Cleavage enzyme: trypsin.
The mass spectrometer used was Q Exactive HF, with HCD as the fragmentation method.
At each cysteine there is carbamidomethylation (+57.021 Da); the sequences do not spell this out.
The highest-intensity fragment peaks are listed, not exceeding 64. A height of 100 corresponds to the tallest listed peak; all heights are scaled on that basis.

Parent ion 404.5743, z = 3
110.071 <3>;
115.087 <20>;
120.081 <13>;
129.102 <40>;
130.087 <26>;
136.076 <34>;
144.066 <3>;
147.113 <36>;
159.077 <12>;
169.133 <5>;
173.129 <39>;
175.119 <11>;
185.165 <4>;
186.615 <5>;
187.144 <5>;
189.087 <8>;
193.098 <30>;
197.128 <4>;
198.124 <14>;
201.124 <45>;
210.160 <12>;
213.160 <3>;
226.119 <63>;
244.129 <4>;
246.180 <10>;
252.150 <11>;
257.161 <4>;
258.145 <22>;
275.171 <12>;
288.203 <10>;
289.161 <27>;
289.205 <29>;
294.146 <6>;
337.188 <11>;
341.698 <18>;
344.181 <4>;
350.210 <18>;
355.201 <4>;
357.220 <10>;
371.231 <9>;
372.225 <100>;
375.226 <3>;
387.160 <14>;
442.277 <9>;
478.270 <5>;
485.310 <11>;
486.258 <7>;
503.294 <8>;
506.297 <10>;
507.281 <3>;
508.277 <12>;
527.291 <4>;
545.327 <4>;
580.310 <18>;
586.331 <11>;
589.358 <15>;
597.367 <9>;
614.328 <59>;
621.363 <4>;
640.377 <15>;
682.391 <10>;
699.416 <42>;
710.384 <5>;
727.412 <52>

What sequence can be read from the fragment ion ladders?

The precursor ion (m/z 404.5743, charge 3+) has a neutral mass of 1210.701 Da.

y series | from C-terminus | start H2O + H+ (19.018):
y1 147.113: +128.095 = K
y2 275.171: +128.058 = Q
y3 372.225: +97.054 = P
y4 485.310: +113.085 = L/I
Delta mass, final y ion to intact peptide (MH+): 726.40 = residues not identified by this step

Start at 1.007 (a proton) and follow the b series from the N-terminus:
b2 201.124: +200.117 = tentatively L/I + S, or T + V, order unknown
b3 357.220: +156.096 = R
b5 614.328: +257.108 = tentatively A + W, or E + Q, order unknown
b6 727.412: +113.084 = L/I

These steps get as far as {200.117}R{257.108}LLPQK, leaving the gaps open. Leu and Ile weigh the same, so both are written L.

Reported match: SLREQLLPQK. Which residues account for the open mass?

Gap 200.117 -> SL (200.116)
Gap 257.108 -> EQ (257.101)
Calculated mass 1210.703 Da; observed 1210.701 Da.

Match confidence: 0.99
Peak annotations:
y1	147.11
y2	275.17
y3	372.23
y3(2+)	186.62
y4	485.31
y8(2+)	506.30
b2	201.12
b3	357.22
b5	614.33
b6	727.41
y1-H2O	129.10
y1-NH3	130.09
y2-H2O	257.16
y2-NH3	258.15
y3-NH3	355.20
b6-NH3	710.38
a2	173.13
a5	586.33
a6	699.42
PQ-CO internal	198.12
PQ internal	226.12
LREQ internal	527.29